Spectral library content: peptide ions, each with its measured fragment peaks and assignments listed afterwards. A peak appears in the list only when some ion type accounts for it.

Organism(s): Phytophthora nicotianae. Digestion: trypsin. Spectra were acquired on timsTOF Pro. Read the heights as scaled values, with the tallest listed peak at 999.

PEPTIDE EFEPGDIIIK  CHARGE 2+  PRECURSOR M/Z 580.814
```
mz:249.127, rel:51, label:a2
mz:259.110, rel:17, label:b2-H2O
mz:277.120, rel:19, label:b2
mz:373.285, rel:35, label:y3
mz:383.197, rel:38, label:int PGDI
mz:388.154, rel:11, label:b3-H2O
mz:486.362, rel:29, label:y4
mz:496.276, rel:74, label:int PGDII
mz:601.399, rel:18, label:y5
mz:609.364, rel:68, label:int PGDIII
mz:658.417, rel:128, label:y6
mz:755.468, rel:999, label:y7
mz:788.357, rel:19, label:b7
mz:866.503, rel:102, label:y8-H2O
mz:884.514, rel:281, label:y8
```
ID confidence: 0.99

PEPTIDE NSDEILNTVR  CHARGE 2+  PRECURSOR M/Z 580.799
```
mz:300.088, rel:57, label:b3-NH3
mz:317.110, rel:66, label:b3
mz:446.155, rel:238, label:b4
mz:489.281, rel:371, label:y4
mz:523.784, rel:79, label:y9^2
mz:602.364, rel:999, label:y5
mz:715.447, rel:449, label:y6
mz:826.480, rel:132, label:y7-H2O
mz:844.491, rel:415, label:y7
mz:869.397, rel:55, label:b8-H2O
mz:941.510, rel:82, label:y8-H2O
mz:959.516, rel:951, label:y8
mz:1028.534, rel:105, label:y9-H2O
mz:1046.553, rel:161, label:y9
```
ID confidence: 0.99